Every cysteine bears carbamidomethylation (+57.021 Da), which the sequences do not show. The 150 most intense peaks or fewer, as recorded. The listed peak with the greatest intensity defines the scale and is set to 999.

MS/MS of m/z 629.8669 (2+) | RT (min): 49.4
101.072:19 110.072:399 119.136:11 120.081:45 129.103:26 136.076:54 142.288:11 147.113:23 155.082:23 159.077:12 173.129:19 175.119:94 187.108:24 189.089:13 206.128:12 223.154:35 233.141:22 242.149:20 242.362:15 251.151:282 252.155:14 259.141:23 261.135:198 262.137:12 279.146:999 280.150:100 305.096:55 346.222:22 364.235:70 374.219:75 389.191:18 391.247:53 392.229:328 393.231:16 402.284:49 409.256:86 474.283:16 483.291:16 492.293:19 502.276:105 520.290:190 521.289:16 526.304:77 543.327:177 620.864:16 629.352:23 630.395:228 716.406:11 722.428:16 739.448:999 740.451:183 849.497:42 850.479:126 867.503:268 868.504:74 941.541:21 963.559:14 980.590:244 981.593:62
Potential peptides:
1) [Formyl]-LHLQPVPGITR (confidence 80%)
Assigned peaks:
175.119	y1+ +R
543.327	y5+
739.448	y7+ +PV
867.503	y8+ +Q
980.590	y9+ +L
279.146	b2+ +[Formyl]-LH
392.229	b3+ +L
520.290	b4+ +Q
716.406	b6+ +PV
492.293	b9++ +PGI
259.141	y2-NH3+
526.304	y5-NH3+
722.428	y7-NH3+
849.497	y8-H2O+
850.479	y8-NH3+
963.559	y9-NH3+
261.135	b2-H2O+
374.219	b3-H2O+
502.276	b4-H2O+
251.151	a2+
364.235	a3+
620.864	p-H2O++
155.082	PG internal
242.149	LQ internal
101.072	imm. Q
110.072	imm. H
252.155	a2+ isotope
262.137	b2-H2O+ isotope
280.150	b2+ isotope
393.231	b3+ isotope
521.289	b4+ isotope
740.451	y7+ isotope
868.504	y8+ isotope
981.593	y9+ isotope

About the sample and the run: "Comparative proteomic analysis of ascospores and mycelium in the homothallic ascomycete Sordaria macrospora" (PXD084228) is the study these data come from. Species: Sordaria macrospora. The sample: genotype: wild type; medium: SWG medium. The proteins had been digested by trypsin. Recorded with HCD fragmentation (instrument: Q Exactive HF).